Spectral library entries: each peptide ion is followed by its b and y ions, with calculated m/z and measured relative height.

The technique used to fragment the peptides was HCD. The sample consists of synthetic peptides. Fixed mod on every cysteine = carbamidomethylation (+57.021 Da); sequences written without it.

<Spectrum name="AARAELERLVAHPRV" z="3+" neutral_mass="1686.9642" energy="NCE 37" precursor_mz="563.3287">
<mz>143.081 290.172 299.183 371.240 449.249 474.299 499.262 508.299 555.325 579.336 590.844 595.362 612.346 659.373 659.883 678.405 695.402 707.899 741.389 791.489</mz>
<ab>10.0 5.0 10.0 30.0 45.0 20.0 25.0 20.0 5.0 50.0 30.0 20.0 15.0 100.0 65.0 20.0 45.0 10.0 25.0 20.0</ab>
<ion>"b2" "y5++" "b3" "y3" "b8++" "y8++" "b5" "y4" "b10++" "y5" "b11++" "y10++" "b6" "b12++" "y11++" "y6" "y12++" "b13++" "b7" "y7"</ion>
</Spectrum>

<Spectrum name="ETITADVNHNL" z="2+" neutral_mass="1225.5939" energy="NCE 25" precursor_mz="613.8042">
<mz>132.102 231.098 344.182 442.217 445.229 497.247 596.315 711.342 782.379 883.427 996.511</mz>
<ab>9.0 27.0 12.0 9.0 9.0 22.0 27.0 51.0 66.0 100.0 31.0</ab>
<ion>"y1" "b2" "b3" "y8++" "b4" "y4" "y5" "y6" "y7" "y8" "y9"</ion>
</Spectrum>

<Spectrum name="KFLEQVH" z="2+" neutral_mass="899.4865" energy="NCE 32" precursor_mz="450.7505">
<mz>156.077 255.145 276.171 383.204 389.255 512.246 625.330 646.356 745.424 772.399</mz>
<ab>100.0 27.0 6.0 9.0 5.0 18.0 37.0 3.0 4.0 32.0</ab>
<ion>"y1" "y2" "b2" "y3" "b3" "y4" "y5" "b5" "b6" "y6"</ion>
</Spectrum>

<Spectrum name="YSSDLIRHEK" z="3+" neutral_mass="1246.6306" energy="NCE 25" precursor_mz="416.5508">
<mz>147.113 251.103 276.155 398.245 413.214 455.759 499.275 542.791 569.315 682.399</mz>
<ab>2.0 5.0 1.0 7.0 1.0 3.0 39.0 100.0 2.0 2.0</ab>
<ion>"y1" "b2" "y2" "y6++" "y3" "y7++" "y8++" "y9++" "y4" "y5"</ion>
</Spectrum>

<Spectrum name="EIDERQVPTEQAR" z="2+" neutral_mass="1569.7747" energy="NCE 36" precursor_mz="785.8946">
<mz>175.119 243.134 246.156 374.215 503.257 542.797 604.305 607.318 643.305 664.831 701.358 721.373 771.363 800.426 870.432 928.485 1068.532 1197.575 1325.633 1396.670</mz>
<ab>17.0 1.0 3.0 11.0 2.0 19.0 2.0 100.0 6.0 4.0 43.0 11.0 4.0 11.0 14.0 14.0 3.0 7.0 2.0 2.0</ab>
<ion>"y1" "b2" "y2" "y3" "y4" "y9++" "y5" "y10++" "b5" "y11++" "y6" "y12++" "b6" "y7" "b7" "y8" "b9" "b10" "b11" "b12"</ion>
</Spectrum>

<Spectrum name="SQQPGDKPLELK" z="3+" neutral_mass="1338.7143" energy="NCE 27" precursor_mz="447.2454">
<mz>147.113 216.098 260.197 300.192 344.156 364.239 389.239 450.263 498.790 502.324 562.819 599.376 626.848 727.471 842.498 899.520 996.572</mz>
<ab>12.1 43.4 26.3 8.1 8.1 3.0 2.0 7.1 100.0 2.0 7.1 20.2 1.0 4.0 1.0 5.1 3.0</ab>
<ion>"y1" "b2" "y2" "y5++" "b3" "y6++" "y3" "y8++" "y9++" "y4" "y10++" "y5" "y11++" "y6" "y7" "y8" "y9"</ion>
</Spectrum>

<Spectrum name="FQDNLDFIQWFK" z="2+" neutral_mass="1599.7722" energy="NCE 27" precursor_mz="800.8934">
<mz>147.113 276.134 294.181 391.161 480.261 505.204 608.319 618.288 721.403 727.359 733.315 868.472 880.384 983.499 993.468 1096.583 1121.526 1210.625 1307.605 1325.652 1453.711 1454.674</mz>
<ab>14.0 76.0 31.0 23.0 43.0 11.0 42.0 17.0 23.0 6.0 8.0 32.0 4.0 72.0 5.0 22.0 4.0 23.0 5.0 100.0 1.0 2.0</ab>
<ion>"y1" "b2" "y2" "b3" "y3" "b4" "y4" "b5" "y5" "y11++" "b6" "y6" "b7" "y7" "b8" "y8" "b9" "y9" "b10" "y10" "y11" "b11"</ion>
</Spectrum>

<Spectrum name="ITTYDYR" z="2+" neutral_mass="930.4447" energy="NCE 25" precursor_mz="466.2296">
<mz>175.119 215.139 308.640 338.182 359.164 409.688 453.209 616.273 717.320 818.368</mz>
<ab>1.0 25.0 1.0 33.0 4.0 2.0 9.0 20.0 100.0 56.0</ab>
<ion>"y1" "b2" "y4++" "y2" "y5++" "y6++" "y3" "y4" "y5" "y6"</ion>
</Spectrum>

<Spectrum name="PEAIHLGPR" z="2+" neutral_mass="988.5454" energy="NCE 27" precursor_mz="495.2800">
<mz>175.119 227.103 290.172 298.140 329.193 382.232 411.224 442.277 446.754 548.283 579.336 692.420 763.457 892.500</mz>
<ab>4.0 48.0 12.0 48.0 33.0 35.0 7.0 31.0 28.0 18.0 78.0 30.0 100.0 43.0</ab>
<ion>"y1" "b2" "y5++" "b3" "y3" "y7++" "b4" "y4" "y8++" "b5" "y5" "y6" "y7" "y8"</ion>
</Spectrum>

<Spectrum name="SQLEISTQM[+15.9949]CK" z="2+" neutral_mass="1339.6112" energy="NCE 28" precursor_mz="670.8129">
<mz>147.113 216.098 307.143 329.182 442.204 454.179 458.225 563.268 571.309 582.237 658.341 683.285 770.317 883.401 1012.444 1125.528</mz>
<ab>2.0 100.0 6.0 33.0 4.0 10.0 33.0 5.0 8.0 7.0 2.0 20.0 77.0 53.0 45.0 46.0</ab>
<ion>"y1" "b2" "y2" "b3" "y7++" "y3" "b4" "y9++" "b5" "y4" "b6" "y5" "y6" "y7" "y8" "y9"</ion>
</Spectrum>

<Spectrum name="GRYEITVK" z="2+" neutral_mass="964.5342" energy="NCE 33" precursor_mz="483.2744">
<mz>147.113 214.130 246.181 253.622 347.229 360.687 460.313 506.236 589.356 619.320 720.367 752.419 819.436</mz>
<ab>77.0 6.0 28.0 4.0 9.0 17.0 5.0 43.0 3.0 43.0 100.0 7.0 46.0</ab>
<ion>"y1" "b2" "y2" "b4++" "y3" "b6++" "y4" "b4" "y5" "b5" "b6" "y6" "b7"</ion>
</Spectrum>